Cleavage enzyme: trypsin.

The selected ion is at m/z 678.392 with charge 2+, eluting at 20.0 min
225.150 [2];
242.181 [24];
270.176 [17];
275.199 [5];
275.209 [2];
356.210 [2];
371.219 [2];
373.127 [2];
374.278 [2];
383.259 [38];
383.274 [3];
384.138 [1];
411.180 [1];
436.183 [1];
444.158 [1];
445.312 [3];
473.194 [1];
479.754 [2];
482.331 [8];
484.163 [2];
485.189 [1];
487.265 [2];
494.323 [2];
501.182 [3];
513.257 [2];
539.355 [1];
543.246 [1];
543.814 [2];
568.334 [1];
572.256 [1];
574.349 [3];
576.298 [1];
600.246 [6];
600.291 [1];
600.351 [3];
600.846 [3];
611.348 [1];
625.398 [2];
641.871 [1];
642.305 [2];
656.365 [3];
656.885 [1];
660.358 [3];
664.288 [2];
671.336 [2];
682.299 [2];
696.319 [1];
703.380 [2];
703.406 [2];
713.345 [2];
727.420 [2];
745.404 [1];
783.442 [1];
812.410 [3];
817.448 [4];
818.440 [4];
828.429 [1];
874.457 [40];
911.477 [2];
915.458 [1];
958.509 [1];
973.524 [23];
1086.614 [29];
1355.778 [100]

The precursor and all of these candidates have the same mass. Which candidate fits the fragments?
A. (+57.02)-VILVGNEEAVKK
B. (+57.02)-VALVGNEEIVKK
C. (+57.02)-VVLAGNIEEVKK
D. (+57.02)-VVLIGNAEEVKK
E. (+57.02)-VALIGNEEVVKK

Which one? A, (+57.02)-VILVGNEEAVKK.

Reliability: high, 85%
Assigned peaks:
  270.176 b2
  275.209 y2
  374.278 y3
  383.259 b3
  445.312 y4
  482.331 b4
  487.265 y9++
  539.355 b5
  543.814 y10++
  574.349 y5
  600.351 y11++
  703.406 y6
  817.448 y7
  874.457 y8
  911.477 b8
  973.524 y9
  1086.614 y10
  1355.778 precursor